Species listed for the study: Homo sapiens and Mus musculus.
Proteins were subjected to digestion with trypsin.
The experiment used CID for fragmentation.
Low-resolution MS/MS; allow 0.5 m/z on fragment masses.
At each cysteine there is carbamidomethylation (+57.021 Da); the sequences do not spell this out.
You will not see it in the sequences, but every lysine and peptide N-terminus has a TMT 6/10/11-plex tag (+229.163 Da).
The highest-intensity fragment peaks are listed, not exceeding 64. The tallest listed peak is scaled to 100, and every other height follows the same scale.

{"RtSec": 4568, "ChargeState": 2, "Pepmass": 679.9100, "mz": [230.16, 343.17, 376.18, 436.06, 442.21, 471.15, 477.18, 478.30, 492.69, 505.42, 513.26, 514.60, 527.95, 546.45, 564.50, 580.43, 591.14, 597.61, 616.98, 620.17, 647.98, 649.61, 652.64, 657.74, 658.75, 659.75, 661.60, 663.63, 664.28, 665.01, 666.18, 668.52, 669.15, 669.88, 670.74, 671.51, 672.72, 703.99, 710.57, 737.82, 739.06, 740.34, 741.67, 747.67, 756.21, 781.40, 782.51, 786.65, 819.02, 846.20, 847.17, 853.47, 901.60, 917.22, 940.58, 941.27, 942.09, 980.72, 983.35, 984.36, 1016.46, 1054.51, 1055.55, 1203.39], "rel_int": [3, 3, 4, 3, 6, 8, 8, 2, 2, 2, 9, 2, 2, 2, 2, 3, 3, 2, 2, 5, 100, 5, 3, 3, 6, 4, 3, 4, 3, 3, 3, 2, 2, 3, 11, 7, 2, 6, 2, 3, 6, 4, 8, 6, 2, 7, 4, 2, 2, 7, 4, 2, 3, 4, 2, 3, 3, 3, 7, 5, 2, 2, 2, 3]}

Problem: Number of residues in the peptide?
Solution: A total of 8 residues.

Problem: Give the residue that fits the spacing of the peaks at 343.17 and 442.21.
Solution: A residue mass of 99.07, that of valine (V), matches the observed gap of 99.04.

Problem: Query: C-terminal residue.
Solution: K (lysine).

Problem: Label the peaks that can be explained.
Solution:
376.18 y1 +K
620.17 y3 +PM[Oxidation]
846.20 y5 +PE
917.22 y6 +A
343.17 b1 +L
442.21 b2 +V
513.26 b3 +A
983.35 b7
670.74 precursor-H2O^2+
847.17 y5 M+1
984.36 b7 M+1

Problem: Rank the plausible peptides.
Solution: LVAPEPM[Oxidation]K (probable, 95%)

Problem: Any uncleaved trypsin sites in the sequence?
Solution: Missed cleavages: none.

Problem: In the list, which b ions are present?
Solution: b1, b2, b3 and b7.

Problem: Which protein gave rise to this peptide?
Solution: N-terminal EF-hand calcium-binding protein 2 (Necab2, Q91ZP9, Mus musculus), residues 230 to 237.